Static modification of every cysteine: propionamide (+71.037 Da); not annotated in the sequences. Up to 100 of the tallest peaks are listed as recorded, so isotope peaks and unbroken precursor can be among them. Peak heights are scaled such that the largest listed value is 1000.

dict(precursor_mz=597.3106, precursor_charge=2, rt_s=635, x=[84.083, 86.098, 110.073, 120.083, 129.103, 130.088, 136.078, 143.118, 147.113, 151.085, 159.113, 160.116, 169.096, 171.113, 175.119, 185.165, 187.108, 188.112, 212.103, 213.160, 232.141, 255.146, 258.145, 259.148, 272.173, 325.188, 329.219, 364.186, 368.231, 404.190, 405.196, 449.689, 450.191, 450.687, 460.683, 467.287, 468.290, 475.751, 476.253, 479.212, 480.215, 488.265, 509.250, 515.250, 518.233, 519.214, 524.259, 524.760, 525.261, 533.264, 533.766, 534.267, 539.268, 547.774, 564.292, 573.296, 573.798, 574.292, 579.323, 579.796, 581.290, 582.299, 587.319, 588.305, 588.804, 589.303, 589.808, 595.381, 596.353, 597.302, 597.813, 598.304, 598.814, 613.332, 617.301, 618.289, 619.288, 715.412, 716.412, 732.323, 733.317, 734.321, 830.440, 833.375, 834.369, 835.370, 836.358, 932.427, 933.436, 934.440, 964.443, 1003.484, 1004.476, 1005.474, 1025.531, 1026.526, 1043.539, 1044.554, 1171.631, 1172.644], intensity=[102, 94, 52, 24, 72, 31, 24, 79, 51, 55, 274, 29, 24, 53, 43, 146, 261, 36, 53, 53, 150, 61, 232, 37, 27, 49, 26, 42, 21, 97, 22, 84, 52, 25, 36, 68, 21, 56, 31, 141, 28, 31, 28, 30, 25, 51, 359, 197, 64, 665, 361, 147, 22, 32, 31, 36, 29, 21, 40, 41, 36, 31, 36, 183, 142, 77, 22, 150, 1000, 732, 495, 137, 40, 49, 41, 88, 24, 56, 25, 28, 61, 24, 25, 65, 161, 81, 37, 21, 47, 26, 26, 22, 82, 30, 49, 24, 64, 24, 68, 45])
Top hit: VLEDRPLSDK plus a sodium ion in place of a proton (+21.982 Da), site not determined
Confidence: 0.90
From protein: Integrin beta-3 (ITGB3, P05106) | Residues: 89-98 | Species: Homo sapiens
Interpreted peaks: 86.10 imm(L/I), 129.10 y1-H2O, 130.09 y1-NH3, 147.11 y1, 185.17 a2, 213.16 b2, 364.19 b3, 479.21 b4, 480.22 b4 M+1, 515.25 b9-H2O 2+, 524.26 b9 2+, 524.76 b9 2+ M+1, 525.26 b9 2+ M+2, 539.27 y9-NH3 2+, 547.77 y9 2+, 588.31 prec-H2O 2+, 588.80 prec-H2O 2+ M+1, 589.30 prec-H2O 2+ M+2, 589.81 prec-H2O 2+ M+3, 617.30 b5-H2O, 618.29 b5-NH3, 619.29 b5-NH3 M+1, 715.41 y6, 716.41 y6 M+1, 830.44 y7, 964.44 y8-NH3

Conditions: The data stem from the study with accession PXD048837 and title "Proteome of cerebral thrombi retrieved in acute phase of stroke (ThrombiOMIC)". The sample analysed here came from Homo sapiens. The protein sample was treated with trypsin for digestion. The instrument was Q Exactive, and the fragmentation method was HCD.